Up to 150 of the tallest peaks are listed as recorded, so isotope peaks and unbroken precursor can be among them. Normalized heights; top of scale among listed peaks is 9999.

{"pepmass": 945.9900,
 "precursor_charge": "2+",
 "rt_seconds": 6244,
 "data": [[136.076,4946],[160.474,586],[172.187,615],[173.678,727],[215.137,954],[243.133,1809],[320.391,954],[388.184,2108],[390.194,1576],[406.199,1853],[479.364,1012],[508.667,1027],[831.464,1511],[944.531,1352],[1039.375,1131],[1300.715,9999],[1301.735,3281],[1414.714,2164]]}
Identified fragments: 1300.715 is y12, 136.076 is Y immonium, 388.184 is b3-H2O, 406.199 is b3, 243.133 is b2, 390.194 is y3, 831.464 is y7, 215.137 is a2
Candidates, best first: {"ELYANPTSALSQLLNEK": 0.90}
Molecular formula: C83H135N21O29
Theoretical neutral mass: 1889.9735 Da
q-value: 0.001
Source protein: ATP-dependent permease MDL2, mitochondrial (MDL2, P33311)
Location: 672-688
Precursor neutral mass: 1889.965 Da

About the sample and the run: Species of origin: Saccharomyces cerevisiae. Enzymatic digestion was performed using trypsin. The fragmentation method was HCD, and the measurements were made on Q Exactive.